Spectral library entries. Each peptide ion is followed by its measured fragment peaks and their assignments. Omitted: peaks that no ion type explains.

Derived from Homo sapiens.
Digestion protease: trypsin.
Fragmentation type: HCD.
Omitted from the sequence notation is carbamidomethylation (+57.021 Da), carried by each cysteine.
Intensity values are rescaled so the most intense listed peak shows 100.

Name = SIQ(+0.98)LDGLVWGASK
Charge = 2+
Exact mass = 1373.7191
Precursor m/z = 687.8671
peak 129.10 20 "y1-H2O" / peak 130.09 9 "y1-NH3" / peak 147.11 12 "y1" / peak 159.09 7 "imm W" / peak 173.13 100 "a2" / peak 201.12 40 "b2" /
peak 229.12 5 "LD internal" / peak 234.14 11 "y2" / peak 286.14 7 "LDG internal" / peak 305.18 6 "y3" / peak 330.16 11 "b3" / peak 362.20 19 "y4" /
peak 548.28 29 "y5" / peak 647.36 15 "y6" / peak 817.45 11 "y8" / peak 932.48 19 "y9" / peak 1045.56 12 "y10" / peak 1174.62 9 "y11"
Reliability: 99%